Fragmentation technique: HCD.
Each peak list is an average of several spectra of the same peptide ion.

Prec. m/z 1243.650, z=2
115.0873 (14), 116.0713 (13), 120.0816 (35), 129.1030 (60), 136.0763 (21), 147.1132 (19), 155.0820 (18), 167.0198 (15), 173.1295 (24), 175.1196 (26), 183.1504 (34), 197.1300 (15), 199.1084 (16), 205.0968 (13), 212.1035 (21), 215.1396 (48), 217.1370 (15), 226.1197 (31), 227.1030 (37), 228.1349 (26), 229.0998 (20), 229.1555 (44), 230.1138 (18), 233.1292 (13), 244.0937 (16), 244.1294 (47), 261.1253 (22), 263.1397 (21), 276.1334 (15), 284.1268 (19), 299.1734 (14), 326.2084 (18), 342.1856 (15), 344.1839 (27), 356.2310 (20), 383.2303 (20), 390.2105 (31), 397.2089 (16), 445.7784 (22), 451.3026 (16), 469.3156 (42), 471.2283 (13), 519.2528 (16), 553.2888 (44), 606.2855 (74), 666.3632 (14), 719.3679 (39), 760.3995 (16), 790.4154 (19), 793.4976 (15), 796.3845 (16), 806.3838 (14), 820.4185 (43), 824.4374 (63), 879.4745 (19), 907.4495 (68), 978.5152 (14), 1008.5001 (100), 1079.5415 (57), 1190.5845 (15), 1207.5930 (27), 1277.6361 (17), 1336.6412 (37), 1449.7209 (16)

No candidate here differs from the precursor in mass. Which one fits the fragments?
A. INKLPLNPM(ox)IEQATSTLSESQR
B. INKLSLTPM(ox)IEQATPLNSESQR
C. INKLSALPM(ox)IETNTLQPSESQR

A

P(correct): 0.98
Assigned peaks: [(1008.50, "y9"), (606.29, "y5"), (907.45, "y8"), (1079.54, "y10"), (820.42, "y7"), (469.32, "b4"), (719.37, "y6"), (1336.64, "y12"), (390.21, "y3"), (1207.59, "y11"), (175.12, "y1"), (228.13, "b2"), (356.23, "b3"), (519.25, "y4"), (451.30, "b4-H2O"), (1449.72, "y13"), (793.50, "b7")]